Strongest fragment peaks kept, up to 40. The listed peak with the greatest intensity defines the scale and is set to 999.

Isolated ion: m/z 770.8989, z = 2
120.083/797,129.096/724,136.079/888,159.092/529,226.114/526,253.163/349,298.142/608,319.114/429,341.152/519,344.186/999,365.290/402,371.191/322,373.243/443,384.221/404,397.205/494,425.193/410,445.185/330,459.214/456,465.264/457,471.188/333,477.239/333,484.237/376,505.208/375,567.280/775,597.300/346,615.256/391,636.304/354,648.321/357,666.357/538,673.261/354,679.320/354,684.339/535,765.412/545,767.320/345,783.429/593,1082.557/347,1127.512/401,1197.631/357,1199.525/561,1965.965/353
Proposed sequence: VPAESVTVWIDPLD (prob. 0.90)
Chemical formula: C71H109N15O23
Calculated monoisotopic mass: 1539.7821 Da
Intensity explained: 34%
Backbone bonds with an ion: 6 of 13
Protein: Golgi-resident adenosine 3',5'-bisphosphate 3'-phosphatase (BPNT2, Q9NX62)
Organism: Homo sapiens
Order not shown by the fragments: V1-E4, V6-T7, W9-I10, P12-D14
Annotation:
* 159.092 = imm W
* 298.142 = internal PAE
* 344.186 = y3
* 397.205 = b4
* 459.214 = y4
* 484.237 = b5
* 666.357 = b7-H2O
* 684.339 = b7
* 765.412 = b8-H2O
* 783.429 = b8
* 1082.557 = b10
* 1197.631 = b11

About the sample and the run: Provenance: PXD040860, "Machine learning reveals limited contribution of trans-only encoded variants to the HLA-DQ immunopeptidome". Source species: Homo sapiens. No protease step here; the peptides were measured undigested. Spectrometer: TripleTOF 5600.